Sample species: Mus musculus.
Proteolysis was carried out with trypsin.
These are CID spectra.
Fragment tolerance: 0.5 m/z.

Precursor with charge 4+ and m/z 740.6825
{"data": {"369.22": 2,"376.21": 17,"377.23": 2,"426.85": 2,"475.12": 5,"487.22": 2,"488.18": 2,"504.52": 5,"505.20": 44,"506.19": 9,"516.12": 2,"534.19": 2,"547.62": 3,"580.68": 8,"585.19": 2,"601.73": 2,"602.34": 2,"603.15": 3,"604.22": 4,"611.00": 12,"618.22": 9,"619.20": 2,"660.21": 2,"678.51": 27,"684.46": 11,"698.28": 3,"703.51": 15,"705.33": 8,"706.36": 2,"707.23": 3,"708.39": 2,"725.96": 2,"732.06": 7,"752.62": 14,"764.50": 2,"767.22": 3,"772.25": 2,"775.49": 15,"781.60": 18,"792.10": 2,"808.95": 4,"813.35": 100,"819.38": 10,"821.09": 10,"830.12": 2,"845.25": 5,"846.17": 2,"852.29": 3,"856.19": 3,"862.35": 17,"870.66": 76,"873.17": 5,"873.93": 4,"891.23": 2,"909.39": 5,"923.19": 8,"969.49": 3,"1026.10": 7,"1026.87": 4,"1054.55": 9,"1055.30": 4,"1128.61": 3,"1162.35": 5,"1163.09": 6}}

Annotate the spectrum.
  870.66 b12 2+
  505.20 y2
  376.21 y1
  611.00 y9 2+
  821.09 b11 2+
  618.22 y3
  506.19 y2 isotope
  1054.55 b16 2+
  705.33 y4
  1026.10 b15 2+
  909.39 y6
  969.49 b14 2+
  377.23 y1 isotope
  619.20 y3 isotope
  487.22 y2-H2O
  706.36 y4 isotope

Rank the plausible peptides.
[TMT6plex]-LK[TMT6plex]PSNAQSQDIVPTIGFSIEK[TMT6plex] (99%)

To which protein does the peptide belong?
ADP-ribosylation factor-like protein 6 (Arl6, O88848), residues 37 to 57.

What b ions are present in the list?
b11, b12, b14, b15 and b16.